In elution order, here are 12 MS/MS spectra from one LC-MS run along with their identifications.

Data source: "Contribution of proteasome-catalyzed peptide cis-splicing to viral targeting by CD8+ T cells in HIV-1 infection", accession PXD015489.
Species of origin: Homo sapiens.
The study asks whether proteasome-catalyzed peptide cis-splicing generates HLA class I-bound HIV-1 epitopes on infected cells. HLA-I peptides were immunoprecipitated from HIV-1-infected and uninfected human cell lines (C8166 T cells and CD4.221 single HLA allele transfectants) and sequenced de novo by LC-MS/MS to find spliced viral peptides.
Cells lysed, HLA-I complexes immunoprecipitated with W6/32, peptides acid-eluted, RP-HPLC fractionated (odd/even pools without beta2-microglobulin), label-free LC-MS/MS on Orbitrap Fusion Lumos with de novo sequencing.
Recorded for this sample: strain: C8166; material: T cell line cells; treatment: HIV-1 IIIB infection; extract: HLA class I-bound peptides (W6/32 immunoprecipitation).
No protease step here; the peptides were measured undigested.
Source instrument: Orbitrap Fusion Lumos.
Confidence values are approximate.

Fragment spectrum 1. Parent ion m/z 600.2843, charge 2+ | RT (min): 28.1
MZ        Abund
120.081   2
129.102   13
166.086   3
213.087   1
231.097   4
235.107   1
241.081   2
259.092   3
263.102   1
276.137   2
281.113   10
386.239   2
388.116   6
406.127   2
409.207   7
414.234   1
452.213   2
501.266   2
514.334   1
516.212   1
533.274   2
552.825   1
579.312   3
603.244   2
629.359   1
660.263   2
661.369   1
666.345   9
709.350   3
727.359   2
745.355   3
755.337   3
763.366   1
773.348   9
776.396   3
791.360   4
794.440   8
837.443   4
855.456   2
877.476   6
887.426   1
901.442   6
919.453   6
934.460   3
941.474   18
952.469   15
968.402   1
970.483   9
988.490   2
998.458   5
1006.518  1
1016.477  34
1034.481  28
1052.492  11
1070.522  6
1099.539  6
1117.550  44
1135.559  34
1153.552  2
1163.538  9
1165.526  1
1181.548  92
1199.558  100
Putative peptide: EEM(+15.99)KSGLKDF - 99%
Calculated monoisotopic mass: 1198.5540 Da | Error: +0.0 ppm | Bond coverage: 8 of 9 | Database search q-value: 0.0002 | Neutral mass: 1198.554 Da | Order taken from the database: G6-L7
Assigned peaks: imm. F 120.081, y1 166.086, a2 231.097, b2-H2O 241.081, b2 259.092, y2-H2O 263.102, y2 281.113, internal KSGL 386.239, b3-H2O 388.116, b3 406.127, y3 409.207, internal GLKD 414.234, b4-H2O 516.212, y5 579.312, b5-H2O 603.244, b6-H2O 660.263, y6 666.345, b7-CH4SO 727.359, a7 763.366, b7-H2O 773.348, b7 791.360, y7 794.440, b8-CH4SO 855.456, y8-CH4SO 877.476, b8-H2O 901.442, b8 919.453, y8 941.474, b9-CH4SO 970.483, y9-CH4SO 1006.518, b9-H2O 1016.477, b9 1034.481, y9 1070.522, precursor 1199.558

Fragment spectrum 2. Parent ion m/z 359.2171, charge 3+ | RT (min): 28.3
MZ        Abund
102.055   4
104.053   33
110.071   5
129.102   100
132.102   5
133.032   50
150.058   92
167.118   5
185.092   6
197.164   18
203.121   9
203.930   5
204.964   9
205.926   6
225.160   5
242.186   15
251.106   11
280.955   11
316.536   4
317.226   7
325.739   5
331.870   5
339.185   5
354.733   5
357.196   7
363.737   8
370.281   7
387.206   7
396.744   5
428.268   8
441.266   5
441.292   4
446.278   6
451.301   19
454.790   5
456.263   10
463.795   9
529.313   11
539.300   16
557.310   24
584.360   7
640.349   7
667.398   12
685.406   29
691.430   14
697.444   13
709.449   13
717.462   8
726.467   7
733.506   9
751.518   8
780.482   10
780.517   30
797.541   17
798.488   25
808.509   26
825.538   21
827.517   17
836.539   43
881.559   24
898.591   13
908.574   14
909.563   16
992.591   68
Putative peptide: KLKPKMVTM - 99%
Calculated monoisotopic mass: 1074.6293 Da | Error: +0.1 ppm | Bond coverage: 5 of 8 | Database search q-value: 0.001 | Source protein: Spermine synthase (SMS, P52788) | Taxon: Homo sapiens | Neutral mass: 1074.629 Da | Order taken from the database: K1-L2, P4-M6
Assigned peaks: imm. M 104.053, y1 150.058, b2-NH3 225.160, b2 242.186, y2 251.106, b6-H2O²⁺ 354.733, internal PKM 357.196, b6²⁺ 363.737, b3 370.281, b8-H2O²⁺ 454.790, internal PKMV 456.263, b8²⁺ 463.795, internal PKMVT 557.310, b6 726.467, a7 797.541, b7-NH3 808.509, b7 825.538, b8-H2O 908.574, b8-NH3 909.563

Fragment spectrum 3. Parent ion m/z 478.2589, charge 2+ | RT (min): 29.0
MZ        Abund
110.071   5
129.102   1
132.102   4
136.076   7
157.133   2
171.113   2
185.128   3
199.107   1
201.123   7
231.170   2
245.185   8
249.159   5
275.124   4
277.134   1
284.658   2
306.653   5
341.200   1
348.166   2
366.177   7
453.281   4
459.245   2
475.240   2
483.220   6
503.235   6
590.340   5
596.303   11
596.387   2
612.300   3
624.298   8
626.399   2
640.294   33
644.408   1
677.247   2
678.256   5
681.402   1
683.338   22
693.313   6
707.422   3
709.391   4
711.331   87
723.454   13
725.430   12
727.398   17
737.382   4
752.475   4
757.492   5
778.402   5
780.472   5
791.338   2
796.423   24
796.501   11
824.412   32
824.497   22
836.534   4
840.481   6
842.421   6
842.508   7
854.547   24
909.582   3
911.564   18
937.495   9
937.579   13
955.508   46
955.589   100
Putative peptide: DLHHHALL - 99%
Calculated monoisotopic mass: 954.5035 Da | Error: -0.3 ppm | Bond coverage: 7 of 7 | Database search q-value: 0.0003 | Source protein: Transmembrane protein 180 (MFSD13A, Q14CX5) | Taxon: Homo sapiens | Neutral mass: 954.503 Da | Order taken from the database: none
Assigned peaks: imm. H 110.071, y1 132.102, a2 201.123, y2 245.185, b3-H2O 348.166, b3 366.177, y4 453.281, internal HHAL 459.245, a4 475.240, internal HHHA 483.220, b4 503.235, y5 590.340, a5 612.300, b5 640.294, a6 683.338, b6 711.331, y6 727.398, a7 796.423, b7 824.412, y7 840.481, precursor 955.508
Probable second peptide in the scan: TPLRKEVL [z=2] - b2 199.107, y2 231.170, b5 596.387, y5 644.408, b6 725.430, y6 757.492, b7 824.497, y7 854.547

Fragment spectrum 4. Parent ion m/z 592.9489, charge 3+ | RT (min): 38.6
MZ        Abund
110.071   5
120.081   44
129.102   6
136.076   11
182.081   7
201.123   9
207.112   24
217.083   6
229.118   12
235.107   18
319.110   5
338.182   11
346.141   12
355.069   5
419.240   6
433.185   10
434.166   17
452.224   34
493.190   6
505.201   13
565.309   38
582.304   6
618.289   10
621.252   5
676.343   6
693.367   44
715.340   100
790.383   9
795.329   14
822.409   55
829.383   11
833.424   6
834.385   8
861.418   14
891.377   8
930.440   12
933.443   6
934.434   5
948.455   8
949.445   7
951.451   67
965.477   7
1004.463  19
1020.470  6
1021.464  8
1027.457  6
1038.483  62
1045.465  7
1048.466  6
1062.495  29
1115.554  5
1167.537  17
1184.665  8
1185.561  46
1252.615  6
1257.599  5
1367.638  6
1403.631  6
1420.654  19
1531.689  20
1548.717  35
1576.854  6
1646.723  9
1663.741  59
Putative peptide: LDQYRNASNPLAHYD - 99%
Calculated monoisotopic mass: 1775.8227 Da | Error: +1.2 ppm | Bond coverage: 13 of 14 | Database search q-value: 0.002 | Source protein: Cystathionine beta-synthase (CBS, P35520) | Taxon: Homo sapiens | Neutral mass: 1775.825 Da | Order taken from the database: H13-Y14
Assigned peaks: imm. H 110.071, imm. Y 136.076, a2 201.123, b2 229.118, internal PLAH 419.240, y3 434.166, y4 505.201, internal PLAHY 582.304, y5 618.289, b5 676.343, y6 715.340, b6 790.383, b14²⁺ 822.409, y7 829.383, a7 833.424, b7 861.418, b8-H2O 930.440, b8 948.455, b9-NH3 1045.465, b9 1062.495, y11 1257.599, y12-NH3 1403.631, y12 1420.654, y13-NH3 1531.689, y13 1548.717, y14-NH3 1646.723, y14 1663.741

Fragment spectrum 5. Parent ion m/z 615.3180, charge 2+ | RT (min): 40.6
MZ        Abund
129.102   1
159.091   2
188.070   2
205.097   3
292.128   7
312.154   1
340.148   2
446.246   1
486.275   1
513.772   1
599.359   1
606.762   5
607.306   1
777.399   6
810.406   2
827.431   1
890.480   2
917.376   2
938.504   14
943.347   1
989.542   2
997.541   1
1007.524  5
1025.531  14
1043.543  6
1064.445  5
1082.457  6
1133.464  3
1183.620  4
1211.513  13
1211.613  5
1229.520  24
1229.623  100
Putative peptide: (-17.03)-QEVLNRSKSW - 99%
Calculated monoisotopic mass: 1228.6200 Da | Error: +1.1 ppm | Bond coverage: 6 of 9 | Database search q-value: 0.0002 | Source protein: E3 ubiquitin-protein ligase TRIM68 (TRIM68, Q6AZZ1) | Taxon: Homo sapiens | Neutral mass: 1228.621 Da | Order taken from the database: Q1-E2, N5-S7
Assigned peaks: imm. W 159.091, y1 205.097, y2 292.128, a3 312.154, b3 340.148, y8-H2O²⁺ 486.275, y6 777.399, b7 810.406, y7 890.480, b8 938.504, y8 989.542, a9 997.541, b9-H2O 1007.524, b9 1025.531, precursor 1229.623

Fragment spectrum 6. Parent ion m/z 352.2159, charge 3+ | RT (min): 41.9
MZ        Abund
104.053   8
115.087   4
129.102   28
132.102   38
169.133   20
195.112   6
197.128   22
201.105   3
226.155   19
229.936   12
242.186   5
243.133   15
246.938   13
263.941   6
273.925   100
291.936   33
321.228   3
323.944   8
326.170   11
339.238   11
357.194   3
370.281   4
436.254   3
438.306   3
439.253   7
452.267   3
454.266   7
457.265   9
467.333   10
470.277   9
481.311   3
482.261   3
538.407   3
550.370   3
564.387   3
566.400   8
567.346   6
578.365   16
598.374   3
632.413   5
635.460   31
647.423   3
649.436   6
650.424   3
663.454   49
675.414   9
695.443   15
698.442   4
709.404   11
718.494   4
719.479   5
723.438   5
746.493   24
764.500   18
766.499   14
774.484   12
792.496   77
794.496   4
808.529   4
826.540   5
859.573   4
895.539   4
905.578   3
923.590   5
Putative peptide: MPKLKPVEL - 99%
Calculated monoisotopic mass: 1053.6256 Da | Error: +0.2 ppm | Bond coverage: 7 of 8 | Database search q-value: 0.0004 | Source protein: DNA-dependent protein kinase catalytic subunit (PRKDC, P78527) | Taxon: Homo sapiens | Neutral mass: 1053.626 Da | Order taken from the database: P6-V7
Assigned peaks: imm. M 104.053, y1 132.102, a2 201.105, y2-H2O 243.133, b3 357.194, y4-H2O 439.253, b4-H2O 452.267, y4 457.265, b4 470.277, y5-H2O 567.346, b5 598.374, y6 698.442, a7 766.499, b7 794.496, y7-H2O 808.529, y7 826.540, y8-H2O 905.578, y8 923.590

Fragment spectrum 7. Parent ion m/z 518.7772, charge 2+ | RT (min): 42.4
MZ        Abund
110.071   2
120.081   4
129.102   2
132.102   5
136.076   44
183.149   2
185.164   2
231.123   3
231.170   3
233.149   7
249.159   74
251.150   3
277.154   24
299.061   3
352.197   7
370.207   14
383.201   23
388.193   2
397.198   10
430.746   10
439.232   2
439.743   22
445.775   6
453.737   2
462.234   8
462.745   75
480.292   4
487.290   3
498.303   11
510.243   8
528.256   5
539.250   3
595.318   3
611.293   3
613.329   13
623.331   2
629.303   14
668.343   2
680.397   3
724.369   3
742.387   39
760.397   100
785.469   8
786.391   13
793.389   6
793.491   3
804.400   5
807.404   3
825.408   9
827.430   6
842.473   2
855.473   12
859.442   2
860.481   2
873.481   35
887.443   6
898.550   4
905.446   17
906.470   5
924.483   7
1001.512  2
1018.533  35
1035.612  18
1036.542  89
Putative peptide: YLFDKHTL - 99%
Calculated monoisotopic mass: 1035.5389 Da | Error: +0.9 ppm | Bond coverage: 7 of 7 | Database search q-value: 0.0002 | Source protein: Ferritin heavy chain (FTH1, P02794) | Taxon: Homo sapiens | Neutral mass: 1035.540 Da | Order taken from the database: none
Assigned peaks: imm. H 110.071, imm. F 120.081, y1 132.102, imm. Y 136.076, y2 233.149, a2 249.159, b2 277.154, y3-H2O 352.197, y3 370.207, y4-H2O 480.292, y4 498.303, internal FDKH 528.256, b4 539.250, y5-H2O 595.318, y5 613.329, y6-H2O 742.387, y6 760.397, b6-H2O 786.391, b6 804.400, y7-H2O 855.473, y7 873.481, b7-H2O 887.443, b7 905.446, precursor 1036.542
Probable second peptide in the scan: IPM(+15.99)AKSYVL [z=2] - y2 231.170, y6 680.397, b7 807.404, y7 827.430, b8 906.470, y8 924.483

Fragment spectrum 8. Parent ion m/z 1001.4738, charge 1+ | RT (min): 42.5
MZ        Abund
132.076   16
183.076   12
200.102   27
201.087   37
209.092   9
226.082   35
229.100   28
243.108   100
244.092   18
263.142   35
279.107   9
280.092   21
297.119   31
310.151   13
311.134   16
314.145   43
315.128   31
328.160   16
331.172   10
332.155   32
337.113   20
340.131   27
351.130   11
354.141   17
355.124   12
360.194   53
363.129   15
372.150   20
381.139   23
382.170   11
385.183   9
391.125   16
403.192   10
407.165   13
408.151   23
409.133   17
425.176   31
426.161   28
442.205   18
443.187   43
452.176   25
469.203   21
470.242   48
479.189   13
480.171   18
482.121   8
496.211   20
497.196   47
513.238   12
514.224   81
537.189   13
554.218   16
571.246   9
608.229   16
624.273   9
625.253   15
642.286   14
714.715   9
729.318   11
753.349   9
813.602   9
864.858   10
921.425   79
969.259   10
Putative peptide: AENQAQPML - 99%
Calculated monoisotopic mass: 1000.4648 Da | Error: +1.7 ppm | Bond coverage: 6 of 8 | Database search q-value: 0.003 | Source protein: Protein scribble homolog (SCRIB, Q14160) | Taxon: Homo sapiens | Neutral mass: 1000.467 Da | Order taken from the database: A1-E2, M8-L9
Assigned peaks: b2 201.087, y2 263.142, internal NQA 314.145, b3 315.128, internal QAQ 328.160, internal ENQ-H2O 354.141, y3 360.194, internal ENQ 372.150, b4-H2O 425.176, b4-NH3 426.161, internal NQAQ 442.205, b4 443.187, y4-H2O 470.242, b5-H2O 496.211, b5-NH3 497.196, b5 514.224, b6-H2O 624.273, b6-NH3 625.253, b6 642.286

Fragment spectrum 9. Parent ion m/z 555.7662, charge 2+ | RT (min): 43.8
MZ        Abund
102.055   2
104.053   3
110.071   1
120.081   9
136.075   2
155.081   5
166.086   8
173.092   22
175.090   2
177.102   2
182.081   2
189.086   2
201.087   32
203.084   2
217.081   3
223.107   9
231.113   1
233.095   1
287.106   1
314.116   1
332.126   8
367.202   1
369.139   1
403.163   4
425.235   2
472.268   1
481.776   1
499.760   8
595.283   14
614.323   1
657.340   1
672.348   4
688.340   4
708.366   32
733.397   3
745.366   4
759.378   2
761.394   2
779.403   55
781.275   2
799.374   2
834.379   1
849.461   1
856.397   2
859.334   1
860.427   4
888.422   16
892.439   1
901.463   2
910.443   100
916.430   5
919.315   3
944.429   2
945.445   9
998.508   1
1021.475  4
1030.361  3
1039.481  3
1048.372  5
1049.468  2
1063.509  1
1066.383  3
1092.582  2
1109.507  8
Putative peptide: AEMALRSEGF - 99%
Calculated monoisotopic mass: 1109.5175 Da | Error: +0.3 ppm | Bond coverage: 9 of 9 | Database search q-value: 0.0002 | Source protein: BTB/POZ domain-containing protein 6 (BTBD6, Q96KE9) | Taxon: Homo sapiens | Neutral mass: 1109.518 Da | Order taken from the database: none
Assigned peaks: imm. E 102.055, imm. M 104.053, imm. F 120.081, y1 166.086, a2 173.092, internal MA-CO 175.090, internal SE-CO 189.086, b2 201.087, internal MA 203.084, internal SE 217.081, y2 223.107, b3-H2O 314.116, b3 332.126, b4 403.163, internal MALR 472.268, y5 595.283, b6 672.348, y6 708.366, b7 759.378, y7-H2O 761.394, y7 779.403, a8 860.427, b8 888.422, y8-H2O 892.439, y8 910.443, b9 945.445, y9-H2O 1021.475, y9 1039.481

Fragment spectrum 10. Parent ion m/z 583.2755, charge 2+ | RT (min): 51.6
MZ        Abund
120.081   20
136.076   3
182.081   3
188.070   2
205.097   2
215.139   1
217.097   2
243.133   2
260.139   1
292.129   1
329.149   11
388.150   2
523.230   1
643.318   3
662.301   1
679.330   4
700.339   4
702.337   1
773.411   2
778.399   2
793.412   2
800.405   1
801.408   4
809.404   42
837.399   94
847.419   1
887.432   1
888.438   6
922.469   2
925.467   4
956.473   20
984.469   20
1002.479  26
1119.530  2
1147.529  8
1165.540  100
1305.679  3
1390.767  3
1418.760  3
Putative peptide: (-17.03)-QEFVRGHFY - 99%
Calculated monoisotopic mass: 1164.5352 Da | Error: +1.0 ppm | Bond coverage: 7 of 8 | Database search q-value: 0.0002 | Source protein: Glycogen [starch] synthase, muscle (GYS1, P13807) | Taxon: Homo sapiens | Neutral mass: 1164.536 Da | Order taken from the database: Q1-E2
Assigned peaks: imm. F 120.081, imm. Y 136.076, y1 182.081, y2 329.149, b3 388.150, y4 523.230, b5 643.318, y5-NH3 662.301, y5 679.330, b6 700.339, y6 778.399, a7 809.404, b7 837.399, y7 925.467, a8 956.473, b8 984.469, precursor 1165.540

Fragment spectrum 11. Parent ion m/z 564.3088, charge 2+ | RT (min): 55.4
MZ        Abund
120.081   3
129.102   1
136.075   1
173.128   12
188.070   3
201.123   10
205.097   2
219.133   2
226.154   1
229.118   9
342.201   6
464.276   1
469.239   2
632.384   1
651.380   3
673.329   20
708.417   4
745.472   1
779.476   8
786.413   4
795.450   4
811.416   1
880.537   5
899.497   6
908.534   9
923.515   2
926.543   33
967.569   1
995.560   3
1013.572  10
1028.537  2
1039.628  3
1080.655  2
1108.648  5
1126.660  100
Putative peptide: VELLPKNEW - 99%
Calculated monoisotopic mass: 1126.6023 Da | Error: +0.7 ppm | Bond coverage: 5 of 8 | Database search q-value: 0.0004 | Source protein: DIS3-like exonuclease 1 (DIS3L, Q8TF46) | Taxon: Homo sapiens | Neutral mass: 1126.603 Da | Order taken from the database: P5-E8
Assigned peaks: a2 201.123, y1 205.097, b2 229.118, b3 342.201, internal PKNE 469.239, y5 673.329, y6 786.413, y7 899.497, b8 923.515, y8 1028.537
Probable second peptide in the scan: SLFKRLYSL [z=2] - y2 219.133, b5 632.384, y5 651.380, b6 745.472, y6 779.476, b7 908.534, y7 926.543, b8 995.560, y8 1039.628

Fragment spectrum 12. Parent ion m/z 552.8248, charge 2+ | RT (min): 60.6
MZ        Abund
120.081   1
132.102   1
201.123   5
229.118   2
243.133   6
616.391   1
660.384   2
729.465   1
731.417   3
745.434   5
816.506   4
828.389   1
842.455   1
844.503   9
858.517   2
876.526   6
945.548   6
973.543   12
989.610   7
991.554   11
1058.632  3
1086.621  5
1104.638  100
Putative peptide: DLFRKALEL - 99%
Calculated monoisotopic mass: 1103.6339 Da | Error: +1.0 ppm | Bond coverage: 7 of 8 | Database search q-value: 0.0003 | Source protein: Non-structural maintenance of chromosomes element 1 homolog (NSMCE1, Q8WV22) | Taxon: Homo sapiens | Neutral mass: 1103.635 Da | Order taken from the database: R4-K5
Assigned peaks: imm. F 120.081, y1 132.102, a2 201.123, b2 229.118, y2-H2O 243.133, b5 660.384, y6 729.465, b6 731.417, a7 816.506, b7 844.503, y7-H2O 858.517, y7 876.526, a8 945.548, b8 973.543, y8 989.610, precursor 1104.638